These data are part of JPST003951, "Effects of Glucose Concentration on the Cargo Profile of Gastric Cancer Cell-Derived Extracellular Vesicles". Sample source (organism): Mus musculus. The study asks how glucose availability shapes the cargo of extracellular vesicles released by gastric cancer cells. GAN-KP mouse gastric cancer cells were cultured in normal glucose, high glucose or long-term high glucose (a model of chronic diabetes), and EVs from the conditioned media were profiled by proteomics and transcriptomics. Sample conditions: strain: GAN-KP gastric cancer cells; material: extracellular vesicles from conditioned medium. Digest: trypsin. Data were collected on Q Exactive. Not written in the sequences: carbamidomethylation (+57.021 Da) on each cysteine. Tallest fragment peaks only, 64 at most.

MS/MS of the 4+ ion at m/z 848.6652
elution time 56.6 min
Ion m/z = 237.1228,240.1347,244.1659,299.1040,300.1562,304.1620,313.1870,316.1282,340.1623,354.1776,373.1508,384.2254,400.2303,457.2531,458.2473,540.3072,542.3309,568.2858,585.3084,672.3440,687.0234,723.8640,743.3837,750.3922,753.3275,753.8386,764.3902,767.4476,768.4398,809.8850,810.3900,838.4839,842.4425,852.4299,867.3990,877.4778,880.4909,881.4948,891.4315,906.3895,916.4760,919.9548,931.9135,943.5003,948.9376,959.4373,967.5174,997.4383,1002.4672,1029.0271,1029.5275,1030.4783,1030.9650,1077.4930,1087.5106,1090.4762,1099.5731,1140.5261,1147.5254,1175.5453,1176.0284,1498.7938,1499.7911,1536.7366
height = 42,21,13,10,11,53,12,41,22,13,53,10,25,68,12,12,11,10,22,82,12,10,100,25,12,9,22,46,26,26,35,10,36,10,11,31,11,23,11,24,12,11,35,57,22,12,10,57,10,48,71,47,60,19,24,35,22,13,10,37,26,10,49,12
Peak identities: {"400.2303": "y4", "457.2531": "y5", "585.3084": "y6", "672.3440": "y7", "743.3837": "y8", "842.4425": "y9", "943.5003": "y10", "1099.5731": "y12", "1087.5106": "y30^3", "906.3895": "b8", "753.3275": "b13^2", "809.8850": "b14^2", "931.9135": "b16^2", "997.4383": "b17^2", "1090.4762": "b18^2", "1175.5453": "b20^2", "1030.4783": "b28^3", "568.2858": "y6-NH3", "1536.7366": "b28-NH3^2", "354.1776": "internal QGPA", "810.3900": "b14^2+i"}
Suggested sequence: MDISEKSDPDHHIIEDMWLGVTVASQGPAGR
Confidence: near certain, 99%
Mods: none; Formula: C145H227N41O49S2; Error: +10.1 ppm; Matched intensity: 45%; Bonds covered: 17 of 30; Species: Mus musculus; Order not shown by the fragments: D2-D8, P9-I13, E15-D16, A29-R31